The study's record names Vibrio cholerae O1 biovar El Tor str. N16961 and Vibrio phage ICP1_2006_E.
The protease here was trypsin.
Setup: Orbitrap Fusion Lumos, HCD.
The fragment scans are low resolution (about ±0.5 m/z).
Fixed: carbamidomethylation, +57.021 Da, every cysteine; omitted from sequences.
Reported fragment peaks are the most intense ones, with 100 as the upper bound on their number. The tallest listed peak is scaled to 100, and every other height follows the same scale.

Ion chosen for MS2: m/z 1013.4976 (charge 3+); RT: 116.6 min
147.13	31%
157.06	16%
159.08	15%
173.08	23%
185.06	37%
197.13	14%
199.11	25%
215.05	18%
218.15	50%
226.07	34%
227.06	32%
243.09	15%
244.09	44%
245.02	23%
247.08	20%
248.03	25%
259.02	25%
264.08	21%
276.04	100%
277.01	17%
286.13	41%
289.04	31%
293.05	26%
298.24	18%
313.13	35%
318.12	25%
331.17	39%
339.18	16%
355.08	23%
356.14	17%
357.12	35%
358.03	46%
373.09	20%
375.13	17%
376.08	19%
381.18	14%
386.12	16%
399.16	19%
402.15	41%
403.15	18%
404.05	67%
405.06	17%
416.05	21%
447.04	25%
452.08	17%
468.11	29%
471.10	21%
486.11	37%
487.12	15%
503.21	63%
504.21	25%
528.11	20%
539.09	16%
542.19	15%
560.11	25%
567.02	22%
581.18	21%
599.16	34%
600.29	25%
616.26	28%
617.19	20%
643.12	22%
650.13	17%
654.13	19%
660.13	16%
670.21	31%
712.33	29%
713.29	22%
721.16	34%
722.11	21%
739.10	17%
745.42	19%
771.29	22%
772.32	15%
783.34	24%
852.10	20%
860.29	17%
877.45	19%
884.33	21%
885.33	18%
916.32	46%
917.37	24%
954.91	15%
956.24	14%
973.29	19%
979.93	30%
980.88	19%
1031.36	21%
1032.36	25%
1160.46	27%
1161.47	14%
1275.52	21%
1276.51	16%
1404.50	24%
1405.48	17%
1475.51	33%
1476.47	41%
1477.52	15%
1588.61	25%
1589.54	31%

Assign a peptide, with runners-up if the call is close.
DCQYTALLEDKILAEDEDGNEITALAK, 99%

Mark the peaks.
b2 = 276.04; b3 = 404.05; y5 = 503.21; y2 = 218.15; y9 = 916.32; y4 = 402.15; y3 = 331.17; y3-H2O = 313.13; b6-H2O = 721.16; y14 = 1475.51; y1 = 147.13; y6 = 616.26; y11 = 1160.46; y5 iso1 = 504.21; a2 = 248.03; y15 = 1588.61; y9 iso1 = 917.37; y13 = 1404.50; b4 = 567.02; y10 = 1031.36; b6-H2O iso1 = 722.11; y12 = 1275.52; y7 = 745.42; a3 = 376.08; b3 iso1 = 405.06; b5-H2O = 650.13; y13 iso1 = 1405.48; y12 iso1 = 1276.51; b3-H2O = 386.12; a4 = 539.09; y11 iso1 = 1161.47